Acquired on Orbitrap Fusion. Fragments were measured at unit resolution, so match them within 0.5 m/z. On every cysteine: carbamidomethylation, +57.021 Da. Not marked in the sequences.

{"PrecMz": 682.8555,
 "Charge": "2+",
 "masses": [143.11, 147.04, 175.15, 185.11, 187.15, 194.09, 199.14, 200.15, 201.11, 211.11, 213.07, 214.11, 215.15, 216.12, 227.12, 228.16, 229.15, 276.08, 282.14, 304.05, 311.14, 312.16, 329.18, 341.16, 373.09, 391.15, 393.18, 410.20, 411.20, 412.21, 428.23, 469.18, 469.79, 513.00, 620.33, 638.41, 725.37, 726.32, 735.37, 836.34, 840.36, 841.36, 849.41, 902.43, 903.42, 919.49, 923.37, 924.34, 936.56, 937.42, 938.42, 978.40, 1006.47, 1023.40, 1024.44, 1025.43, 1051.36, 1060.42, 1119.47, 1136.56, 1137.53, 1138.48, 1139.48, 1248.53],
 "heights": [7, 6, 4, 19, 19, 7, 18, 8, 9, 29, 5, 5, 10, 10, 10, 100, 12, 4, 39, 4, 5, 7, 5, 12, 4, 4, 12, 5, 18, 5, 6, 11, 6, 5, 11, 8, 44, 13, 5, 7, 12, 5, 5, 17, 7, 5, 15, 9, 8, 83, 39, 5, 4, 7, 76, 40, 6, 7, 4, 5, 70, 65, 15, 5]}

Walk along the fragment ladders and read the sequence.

A neutral mass of 1363.696 Da follows from the precursor at m/z 682.8555 with charge 2+.

The y series is read from the C-terminus and starts from water plus a proton (19.018):
y? 185.11: +166.09 = a stretch that the mass alone does not identify
y? 638.41: +453.30 = a stretch that the mass alone does not identify
y? 725.37: +86.96 = S
y? 840.36: +114.99 = D
y? 937.42: +97.06 = P
y? 1024.44: +87.02 = S
y? 1137.53: +113.09 = L/I
Delta (MH+ - last y): 227.17 = possibly A + R, or K/Q + V, or L/I + N (order not shown)

b-ion series, N-terminus onward, starting at 1.007 (a proton):
b2 228.16: +227.15 = possibly A + R, or K/Q + V, or L/I + N (order not shown)
b3 341.16: +113.00 = L/I
b4 428.23: +87.07 = S
b? 841.36: +413.13 = a stretch that the mass alone does not identify
b? 1051.36: +210.00 = possibly L/I + P (order not shown)
End of the b ladder to MH+ - H2O: 295.33 = a stretch that the mass alone does not identify

Across the two ladders, b 841.36 to the complement of y 638.41: 114.06 = a mass that would fit N, or G + G
Across the two ladders, b 1051.36 to the complement of y 185.11: 129.24 = E

So far the sequence reads [gap 227.15]LSPDS[gap 114.06][gap 210.00]E[gap 166.09], with masses in place of the unread parts. L is written for L/I.

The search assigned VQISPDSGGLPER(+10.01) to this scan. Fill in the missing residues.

- VQ: calculated 227.127, observed 227.15
- GG: calculated 114.043, observed 114.06
- LP: calculated 210.137, observed 210.00
- R(+10.01): calculated 166.109, observed 166.09
Whole peptide: calculated 1363.697 Da, measured 1363.696.

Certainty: very strong
Peak identities: 185.11: y1 | 211.11: b2-NH3 | 228.16: b2 | 341.16: b3 | 393.18: y3-H2O | 410.20: b4-H2O | 411.20: y3 or b4-NH3 | 428.23: b4 | 469.18: y9++ | 620.33: y6-H2O | 638.41: y6 | 725.37: y7 | 726.32: y7 isotope | 840.36: y8 | 841.36: b9 | 919.49: y9-H2O | 936.56: b10-H2O | 937.42: y9 | 938.42: y9 isotope | 1006.47: y10-H2O | 1024.44: y10 | 1025.43: y10 isotope | 1051.36: b11 | 1119.47: y11-H2O | 1137.53: y11 | 1248.53: y12-NH3